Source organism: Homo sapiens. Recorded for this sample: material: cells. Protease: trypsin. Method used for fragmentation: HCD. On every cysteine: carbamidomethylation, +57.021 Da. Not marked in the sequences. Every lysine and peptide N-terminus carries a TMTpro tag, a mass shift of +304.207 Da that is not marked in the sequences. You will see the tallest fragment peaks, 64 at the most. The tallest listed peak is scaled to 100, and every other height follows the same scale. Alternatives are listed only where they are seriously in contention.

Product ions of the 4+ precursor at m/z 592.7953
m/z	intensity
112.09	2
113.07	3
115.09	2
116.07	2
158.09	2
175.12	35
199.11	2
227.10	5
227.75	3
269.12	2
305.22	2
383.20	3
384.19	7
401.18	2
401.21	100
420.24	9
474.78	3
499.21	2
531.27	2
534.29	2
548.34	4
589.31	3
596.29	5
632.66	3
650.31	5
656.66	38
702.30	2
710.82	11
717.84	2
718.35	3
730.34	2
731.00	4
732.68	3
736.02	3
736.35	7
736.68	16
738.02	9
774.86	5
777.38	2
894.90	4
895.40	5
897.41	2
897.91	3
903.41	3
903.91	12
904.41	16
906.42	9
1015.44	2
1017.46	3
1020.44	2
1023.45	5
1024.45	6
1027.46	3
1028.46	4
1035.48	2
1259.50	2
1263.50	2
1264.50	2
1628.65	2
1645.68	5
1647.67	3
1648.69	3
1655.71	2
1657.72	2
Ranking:
  DNQDREENDKDPER: confident, 99%
Formula: C83[13C]14H156N26[15N]4O38; Mass error: -1.1 ppm; Bonds covered: 8 of 13; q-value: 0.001; Protein: Eukaryotic translation initiation factor 3 subunit A (EIF3A, Q14152); Protein positions: 1212-1225; Species: Homo sapiens; Observed mass: 2367.152 Da; Order taken from the database: Q3-D4, N8-D9, K10-D11, P12-E13
Annotation:
175.12: y1+
401.21: y3+
474.78: y5++
589.31: y7++
718.35: y9++
531.27: y10+++
650.31: y13+++
420.24: b1+
534.29: b2+
777.38: b4+
710.82: b9++
656.66: b11+++
158.09: y1-NH3+
383.20: y3-H2O+
384.19: y3-NH3+
499.21: y4-NH3+
702.30: b9-NH3++
199.11: internal PE-CO
227.10: internal PE
401.18: internal DRE
548.34: internal DK
112.09: imm R-NH3
305.22: intact tag